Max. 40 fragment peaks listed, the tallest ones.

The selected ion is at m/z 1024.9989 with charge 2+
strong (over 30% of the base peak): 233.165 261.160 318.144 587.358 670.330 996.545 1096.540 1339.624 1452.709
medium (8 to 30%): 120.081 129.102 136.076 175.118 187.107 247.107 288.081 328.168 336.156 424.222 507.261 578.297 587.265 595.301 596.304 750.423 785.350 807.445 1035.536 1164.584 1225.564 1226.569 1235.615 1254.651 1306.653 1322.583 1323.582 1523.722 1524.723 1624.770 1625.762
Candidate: FIYTALNEPTIDYGFQR at M+1
Confidence in the match: 0.85
Other candidates: FIYTALN(+0.98)EPTIDYGFQR - 0.05
Theoretical neutral mass: 2047.0051 Da
What each peak is, taking the likeliest candidate: y9 (1096.540); y5 (670.330); a2 (233.165); y11 (1339.624); y12 (1452.709); b2 (261.160); internal YTA-H2O (318.144); Imm-Y (136.076); Imm-F (120.081); y6 (785.350); y4 (507.261); b13-NH3 (1524.723); y1 (175.118); b5-H2O (578.297); y10 iso1 (1226.569); y14 iso1 (1625.762); y10 (1225.564); b5 (596.304); y14 (1624.770); y13 (1523.722); internal YTA (336.156); y11-NH3 iso1 (1323.582); y11-NH3 (1322.583); b3 (424.222)

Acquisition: The sample was taken from Homo sapiens. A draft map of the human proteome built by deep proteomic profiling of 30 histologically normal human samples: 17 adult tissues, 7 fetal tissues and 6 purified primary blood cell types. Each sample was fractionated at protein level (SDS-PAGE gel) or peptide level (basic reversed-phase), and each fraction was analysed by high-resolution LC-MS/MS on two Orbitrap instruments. Recorded for this sample: clinical group: histologically normal; time: adult; material: testis; extract: basic reversed-phase peptide fractionation; method: basic reversed-phase fractionation, LTQ Orbitrap Elite; fraction: 03. Proteins were subjected to digestion with trypsin. Fragmented using HCD.